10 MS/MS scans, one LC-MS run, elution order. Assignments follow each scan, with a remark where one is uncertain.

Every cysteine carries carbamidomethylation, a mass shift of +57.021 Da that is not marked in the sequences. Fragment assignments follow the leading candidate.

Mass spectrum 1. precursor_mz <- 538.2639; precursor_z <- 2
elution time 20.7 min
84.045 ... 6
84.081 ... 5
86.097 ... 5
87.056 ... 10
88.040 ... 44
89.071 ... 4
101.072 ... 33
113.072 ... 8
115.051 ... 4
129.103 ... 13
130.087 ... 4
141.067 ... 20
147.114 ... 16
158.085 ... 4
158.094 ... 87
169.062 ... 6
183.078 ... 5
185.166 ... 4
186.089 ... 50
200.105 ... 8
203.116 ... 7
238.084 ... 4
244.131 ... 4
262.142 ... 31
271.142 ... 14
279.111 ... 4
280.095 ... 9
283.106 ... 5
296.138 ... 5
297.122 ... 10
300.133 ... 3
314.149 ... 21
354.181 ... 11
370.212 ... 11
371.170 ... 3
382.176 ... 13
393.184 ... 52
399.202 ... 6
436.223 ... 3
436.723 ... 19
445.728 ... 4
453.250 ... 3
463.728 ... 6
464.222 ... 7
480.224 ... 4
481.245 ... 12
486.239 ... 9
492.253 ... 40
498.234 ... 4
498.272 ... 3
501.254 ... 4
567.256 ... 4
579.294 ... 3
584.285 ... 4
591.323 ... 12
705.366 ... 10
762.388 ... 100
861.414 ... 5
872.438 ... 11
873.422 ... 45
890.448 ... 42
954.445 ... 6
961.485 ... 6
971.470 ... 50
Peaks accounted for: {"y1": 147.114, "y2": 262.142, "y3": 393.184, "y4": 492.253, "y5": 591.323, "y6": 705.366, "y7": 762.388, "y8": 890.448, "y8++": 445.728, "y9": 961.485, "y9++": 481.245, "b2": 186.089, "b3": 314.149, "b4": 371.170, "b6": 584.285, "y1-H2O": 129.103, "y1-NH3": 130.087, "y2-H2O": 244.131, "y8-H2O": 872.438, "y8-NH3": 873.422, "y8-H2O++": 436.723, "b2-NH3": 169.062, "b3-H2O": 296.138, "b3-NH3": 297.122, "b6-NH3": 567.256, "a1": 87.056, "a2": 158.094, "internal AQ": 200.105, "internal GNV": 271.142, "internal QGN": 300.133, "internal GNVV": 370.212, "internal QGNV": 399.202, "imm. Q-NH3": 84.045, "imm. K-NH3": 84.081, "imm. D": 88.040, "imm. Q": 101.072}
Sequence: NAQGNVVMDK (0.99)
Molecular formula: C43H74N14O16S

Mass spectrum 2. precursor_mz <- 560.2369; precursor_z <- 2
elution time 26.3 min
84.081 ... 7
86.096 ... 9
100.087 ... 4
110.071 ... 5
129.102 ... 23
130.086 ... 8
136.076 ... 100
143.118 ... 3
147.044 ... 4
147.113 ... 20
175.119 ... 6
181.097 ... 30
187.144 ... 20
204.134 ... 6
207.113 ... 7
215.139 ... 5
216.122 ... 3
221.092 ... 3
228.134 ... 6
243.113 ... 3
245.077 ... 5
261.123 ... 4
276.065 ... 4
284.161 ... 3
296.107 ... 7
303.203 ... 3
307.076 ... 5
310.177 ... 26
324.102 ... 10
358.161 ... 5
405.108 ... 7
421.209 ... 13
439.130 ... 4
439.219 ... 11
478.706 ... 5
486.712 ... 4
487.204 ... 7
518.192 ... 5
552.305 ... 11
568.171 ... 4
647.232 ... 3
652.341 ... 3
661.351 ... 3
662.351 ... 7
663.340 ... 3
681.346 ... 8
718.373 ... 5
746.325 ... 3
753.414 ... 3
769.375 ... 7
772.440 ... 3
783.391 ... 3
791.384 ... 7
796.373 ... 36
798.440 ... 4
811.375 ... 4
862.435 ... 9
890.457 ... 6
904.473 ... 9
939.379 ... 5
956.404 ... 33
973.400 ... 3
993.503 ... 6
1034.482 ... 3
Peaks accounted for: {"y1": 147.113, "y2": 310.177, "y3": 439.219, "y4": 552.305, "y5": 681.346, "y6": 796.373, "y7": 956.404, "y7++": 478.706, "b2": 324.102, "b3": 439.130, "b4": 568.171, "y1-H2O": 129.102, "y1-NH3": 130.086, "y3-H2O": 421.209, "y5-H2O": 663.340, "y7-NH3": 939.379, "a2": 296.107, "internal DE": 245.077, "internal CD": 276.065, "internal DEI": 358.161, "internal CDE": 405.108, "internal DEIE": 487.204, "internal CDEI": 518.192, "imm. K-NH3": 84.081, "imm. L/I": 86.096, "imm. Y": 136.076}
Sequence: YCDEIEYK (0.99)
Molecular formula: C49H70N10O18S

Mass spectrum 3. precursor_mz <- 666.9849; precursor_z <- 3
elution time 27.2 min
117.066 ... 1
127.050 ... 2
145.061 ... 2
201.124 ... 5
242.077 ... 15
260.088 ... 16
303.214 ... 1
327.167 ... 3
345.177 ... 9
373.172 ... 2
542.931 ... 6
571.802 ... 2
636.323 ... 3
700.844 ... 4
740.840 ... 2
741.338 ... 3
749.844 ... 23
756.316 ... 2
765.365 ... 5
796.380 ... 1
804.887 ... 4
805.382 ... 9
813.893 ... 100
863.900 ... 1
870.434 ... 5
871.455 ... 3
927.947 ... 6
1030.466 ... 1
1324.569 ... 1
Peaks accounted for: nothing assigned
Sequence: no confident match

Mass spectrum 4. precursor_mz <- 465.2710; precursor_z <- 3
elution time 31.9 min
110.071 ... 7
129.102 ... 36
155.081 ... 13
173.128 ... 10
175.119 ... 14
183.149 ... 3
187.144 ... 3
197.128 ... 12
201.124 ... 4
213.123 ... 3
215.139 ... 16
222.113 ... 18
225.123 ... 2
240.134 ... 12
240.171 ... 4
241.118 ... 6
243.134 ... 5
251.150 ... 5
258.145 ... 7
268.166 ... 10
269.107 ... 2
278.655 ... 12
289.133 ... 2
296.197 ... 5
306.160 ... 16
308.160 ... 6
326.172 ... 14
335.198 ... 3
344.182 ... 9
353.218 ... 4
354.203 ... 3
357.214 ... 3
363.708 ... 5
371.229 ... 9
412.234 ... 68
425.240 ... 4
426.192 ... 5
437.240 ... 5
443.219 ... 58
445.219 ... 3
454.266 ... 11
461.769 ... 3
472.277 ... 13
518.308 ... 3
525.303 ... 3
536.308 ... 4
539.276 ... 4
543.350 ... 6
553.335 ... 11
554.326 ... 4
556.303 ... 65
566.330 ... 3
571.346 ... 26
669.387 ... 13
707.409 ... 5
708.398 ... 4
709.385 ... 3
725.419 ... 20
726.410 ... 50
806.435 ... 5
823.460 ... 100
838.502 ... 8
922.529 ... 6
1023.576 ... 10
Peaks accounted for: {"y1": 175.119, "y2": 306.160, "y3": 443.219, "y3++": 222.113, "y4": 556.303, "y4++": 278.655, "y5": 669.387, "y5++": 335.198, "y6": 726.410, "y6++": 363.708, "y7": 823.460, "y7++": 412.234, "y8": 922.529, "y8++": 461.769, "y9": 1023.576, "b2": 258.145, "b3": 371.229, "b4": 472.277, "b5": 571.346, "b7": 725.419, "b8": 838.502, "y2-NH3": 289.133, "y3-NH3": 426.192, "y4-NH3": 539.276, "y6-NH3": 709.385, "y7-NH3": 806.435, "b2-H2O": 240.134, "b2-NH3": 241.118, "b3-H2O": 353.218, "b3-NH3": 354.203, "b4-H2O": 454.266, "b5-H2O": 553.335, "b7-H2O": 707.409, "b7-NH3": 708.398, "b10-NH3++": 536.308, "a5": 543.350, "internal PG": 155.081, "internal TV-CO": 173.128, "internal IT-CO": 187.144, "internal VP": 197.128, "internal TV": 201.124, "internal IT": 215.139, "internal EI-H2O": 225.123, "internal EI": 243.134, "internal LH": 251.150, "internal PGI": 268.166, "internal HM": 269.107, "internal EIT-H2O": 326.172, "internal EIT": 344.182, "internal PGILH": 518.308, "imm. H": 110.071}
Sequence: KEITVPGILHMR (0.99)
Molecular formula: C62H108N18O16S

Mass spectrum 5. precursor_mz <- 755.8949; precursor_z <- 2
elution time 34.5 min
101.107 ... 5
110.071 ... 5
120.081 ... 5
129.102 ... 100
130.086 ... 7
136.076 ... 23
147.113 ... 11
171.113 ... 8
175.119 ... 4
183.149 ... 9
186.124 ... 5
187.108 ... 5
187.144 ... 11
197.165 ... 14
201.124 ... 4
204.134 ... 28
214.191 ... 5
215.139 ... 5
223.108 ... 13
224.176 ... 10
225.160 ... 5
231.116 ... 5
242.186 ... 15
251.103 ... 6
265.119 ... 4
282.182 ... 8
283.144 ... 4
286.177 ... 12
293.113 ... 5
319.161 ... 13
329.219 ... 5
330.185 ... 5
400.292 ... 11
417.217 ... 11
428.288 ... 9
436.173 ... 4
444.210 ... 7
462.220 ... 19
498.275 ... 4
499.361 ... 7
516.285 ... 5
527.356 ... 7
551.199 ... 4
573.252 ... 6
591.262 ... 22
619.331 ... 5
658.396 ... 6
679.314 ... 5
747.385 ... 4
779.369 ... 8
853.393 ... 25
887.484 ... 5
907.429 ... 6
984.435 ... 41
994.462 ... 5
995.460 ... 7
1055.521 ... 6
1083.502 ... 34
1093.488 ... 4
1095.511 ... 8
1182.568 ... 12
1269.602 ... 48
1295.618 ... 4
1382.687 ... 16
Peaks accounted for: {"y1": 147.113, "y2": 204.134, "y3": 319.161, "y11": 1269.602, "y12": 1382.687, "b2": 242.186, "y1-H2O": 129.102, "y1-NH3": 130.086, "y2-H2O": 186.124, "y2-NH3": 187.108, "b2-H2O": 224.176, "b2-NH3": 225.160, "a1": 101.107, "a2": 214.191, "parent-NH3++": 747.385, "internal VVM": 330.185, "imm. Y": 136.076}
Sequence: KLTVVMVYEEDGK (0.90)
Molecular formula: C67H111N15O22S

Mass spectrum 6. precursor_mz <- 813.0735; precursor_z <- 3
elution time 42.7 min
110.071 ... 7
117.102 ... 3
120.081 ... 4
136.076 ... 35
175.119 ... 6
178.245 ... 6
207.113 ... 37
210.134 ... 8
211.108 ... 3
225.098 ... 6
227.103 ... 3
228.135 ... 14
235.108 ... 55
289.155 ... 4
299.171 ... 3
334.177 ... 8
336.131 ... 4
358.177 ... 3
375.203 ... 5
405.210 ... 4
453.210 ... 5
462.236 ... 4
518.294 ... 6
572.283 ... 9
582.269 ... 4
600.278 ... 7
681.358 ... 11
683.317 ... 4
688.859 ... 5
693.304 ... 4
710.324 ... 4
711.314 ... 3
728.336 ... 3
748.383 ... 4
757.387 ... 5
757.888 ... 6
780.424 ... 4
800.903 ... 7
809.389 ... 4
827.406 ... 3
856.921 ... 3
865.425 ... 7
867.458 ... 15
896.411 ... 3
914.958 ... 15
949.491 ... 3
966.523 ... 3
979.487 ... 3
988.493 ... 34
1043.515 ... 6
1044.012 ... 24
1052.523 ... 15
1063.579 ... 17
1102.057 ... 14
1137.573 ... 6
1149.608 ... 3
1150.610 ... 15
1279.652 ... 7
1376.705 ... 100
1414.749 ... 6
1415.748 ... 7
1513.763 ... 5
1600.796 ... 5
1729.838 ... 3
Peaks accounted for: {"y1": 175.119, "y3": 405.210, "y4": 518.294, "y5": 681.358, "y6": 780.424, "y7": 867.458, "y8": 966.523, "y9": 1063.579, "y10": 1150.610, "y11": 1279.652, "y12": 1376.705, "y12++": 688.859, "y13": 1513.763, "y13++": 757.387, "y14": 1600.796, "y14++": 800.903, "y15": 1729.838, "y15++": 865.425, "y16++": 914.958, "y17++": 988.493, "y18++": 1052.523, "y19++": 1102.057, "y20++": 1137.573, "b2": 235.108, "b3": 334.177, "b4": 462.236, "y8-NH3": 949.491, "y13-H2O++": 748.383, "y17-H2O++": 979.487, "y18-NH3++": 1044.012, "a2": 207.113, "internal SH": 225.098, "internal PE": 227.103, "internal VQ": 228.135, "internal AVQ": 299.171, "internal VQF": 375.203, "internal VESH": 453.210, "imm. H": 110.071, "imm. F": 120.081, "imm. Y": 136.076, "y13++ iso1": 757.888}
Sequence: YAVQFVESHPESPVSVYLTER (0.99)
Molecular formula: C111H165N27O35

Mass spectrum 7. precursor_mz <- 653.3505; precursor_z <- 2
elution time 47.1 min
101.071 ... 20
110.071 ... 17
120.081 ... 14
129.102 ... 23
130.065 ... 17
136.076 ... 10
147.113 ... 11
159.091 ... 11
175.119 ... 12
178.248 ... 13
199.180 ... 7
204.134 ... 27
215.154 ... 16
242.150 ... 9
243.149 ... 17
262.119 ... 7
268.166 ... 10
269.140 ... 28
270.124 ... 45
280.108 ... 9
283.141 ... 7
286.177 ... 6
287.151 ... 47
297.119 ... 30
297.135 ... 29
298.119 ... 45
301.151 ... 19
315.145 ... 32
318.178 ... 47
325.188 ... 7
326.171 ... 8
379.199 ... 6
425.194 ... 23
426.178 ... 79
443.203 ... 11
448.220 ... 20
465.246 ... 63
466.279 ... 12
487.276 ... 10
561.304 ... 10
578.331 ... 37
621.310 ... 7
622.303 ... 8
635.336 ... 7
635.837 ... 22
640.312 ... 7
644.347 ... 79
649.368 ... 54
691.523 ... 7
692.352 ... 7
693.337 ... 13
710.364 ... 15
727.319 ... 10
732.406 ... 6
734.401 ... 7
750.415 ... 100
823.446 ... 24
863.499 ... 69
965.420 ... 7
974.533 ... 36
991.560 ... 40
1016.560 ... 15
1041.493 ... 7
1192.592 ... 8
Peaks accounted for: {"y1": 147.113, "y2": 204.134, "y3": 318.178, "y4": 465.246, "y5": 578.331, "y6": 649.368, "y6++": 325.188, "y7": 750.415, "y8": 863.499, "y9": 991.560, "b2": 315.145, "b3": 443.203, "y1-H2O": 129.102, "y3-NH3": 301.151, "y4-NH3": 448.220, "y5-NH3": 561.304, "y7-H2O": 732.406, "y9-NH3": 974.533, "y9-H2O++": 487.276, "b2-H2O": 297.135, "b2-NH3": 298.119, "b3-H2O": 425.194, "b3-NH3": 426.178, "b5-NH3": 640.312, "b6-H2O": 710.364, "b7-H2O": 823.446, "a1": 101.071, "a2": 287.151, "parent-H2O++": 644.347, "internal QL": 242.150, "internal FN": 262.119, "internal LTA-H2O": 268.166, "internal LTA": 286.177, "imm. F": 120.081, "imm. W": 159.091}
Sequence: QWQLTALFNGK (0.50) or QWQITALFNGK (0.50)
The I/L forms fit the peaks equally well.

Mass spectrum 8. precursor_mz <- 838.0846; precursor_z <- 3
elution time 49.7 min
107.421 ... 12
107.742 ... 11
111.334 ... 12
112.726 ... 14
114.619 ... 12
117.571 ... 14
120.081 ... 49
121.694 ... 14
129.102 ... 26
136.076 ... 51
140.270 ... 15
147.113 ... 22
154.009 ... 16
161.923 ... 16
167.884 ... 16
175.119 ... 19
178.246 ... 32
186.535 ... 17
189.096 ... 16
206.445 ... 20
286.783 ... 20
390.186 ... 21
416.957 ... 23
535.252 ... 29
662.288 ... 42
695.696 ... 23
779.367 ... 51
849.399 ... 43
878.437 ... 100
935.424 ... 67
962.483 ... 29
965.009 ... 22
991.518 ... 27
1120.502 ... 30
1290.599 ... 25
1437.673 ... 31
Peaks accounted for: {"y1": 147.113, "y4": 535.252, "y8": 935.424, "y10": 1120.502, "y12": 1290.599, "y13": 1437.673, "b7": 849.399, "b8": 962.483, "y1-H2O": 129.102, "imm. F": 120.081, "imm. Y": 136.076}
Sequence: EKEAVYEILFGINASQNASWDK (0.90)
Molecular formula: C113H170N28O37

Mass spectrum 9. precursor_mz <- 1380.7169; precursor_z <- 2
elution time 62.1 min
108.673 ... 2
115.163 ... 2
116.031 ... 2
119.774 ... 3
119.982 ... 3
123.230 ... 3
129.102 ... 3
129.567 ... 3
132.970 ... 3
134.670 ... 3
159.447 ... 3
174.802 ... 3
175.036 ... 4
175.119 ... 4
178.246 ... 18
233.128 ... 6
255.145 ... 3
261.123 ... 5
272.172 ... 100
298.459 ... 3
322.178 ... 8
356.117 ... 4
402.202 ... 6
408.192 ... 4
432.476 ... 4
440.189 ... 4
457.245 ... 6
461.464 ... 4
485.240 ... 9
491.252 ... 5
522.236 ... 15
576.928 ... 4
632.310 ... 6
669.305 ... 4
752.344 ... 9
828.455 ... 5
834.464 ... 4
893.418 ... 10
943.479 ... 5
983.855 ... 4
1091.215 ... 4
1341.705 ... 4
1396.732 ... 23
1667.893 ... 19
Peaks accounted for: {"y1": 175.119, "y2": 272.172, "y7": 828.455, "y8": 943.479, "y12": 1341.705, "y15": 1667.893, "y15++": 834.464, "b3": 322.178, "b4": 485.240, "b5": 632.310, "b7": 893.418, "y2-NH3": 255.145, "a4": 457.245, "internal PY-CO": 233.128, "internal PY": 261.123, "internal PYF": 408.192, "internal PYFN": 522.236, "internal PYFNF": 669.305}
Sequence: (pyro)-QIPYFNFTVPTKLEGVDTNILDPR (0.90)
Molecular formula: C128H194N30O38

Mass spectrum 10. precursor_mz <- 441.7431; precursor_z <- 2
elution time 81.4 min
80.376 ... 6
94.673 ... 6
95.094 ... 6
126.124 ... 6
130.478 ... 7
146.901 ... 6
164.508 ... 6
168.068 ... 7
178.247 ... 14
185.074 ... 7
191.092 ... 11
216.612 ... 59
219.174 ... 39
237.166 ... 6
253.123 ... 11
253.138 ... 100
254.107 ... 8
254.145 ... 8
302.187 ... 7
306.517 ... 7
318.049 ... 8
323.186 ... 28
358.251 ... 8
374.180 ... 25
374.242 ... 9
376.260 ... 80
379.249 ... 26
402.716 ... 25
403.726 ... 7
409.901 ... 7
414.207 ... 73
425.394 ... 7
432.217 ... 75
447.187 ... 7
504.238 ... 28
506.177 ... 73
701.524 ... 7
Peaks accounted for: {"y4": 504.238, "b3": 379.249}
Sequence: HIKAEER (0.60) or another sequence or form (0.40)

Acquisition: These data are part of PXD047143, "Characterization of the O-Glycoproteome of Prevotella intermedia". Species of origin: Prevotella intermedia ATCC 25611 = DSM 20706. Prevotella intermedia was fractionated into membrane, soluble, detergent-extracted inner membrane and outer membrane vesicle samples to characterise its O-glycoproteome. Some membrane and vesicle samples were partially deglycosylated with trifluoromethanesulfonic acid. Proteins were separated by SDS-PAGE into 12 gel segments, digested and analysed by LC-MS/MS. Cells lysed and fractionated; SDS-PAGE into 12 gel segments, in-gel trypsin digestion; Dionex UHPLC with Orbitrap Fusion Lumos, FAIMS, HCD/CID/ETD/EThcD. Protease used: trypsin. Data were collected on Orbitrap Fusion Lumos.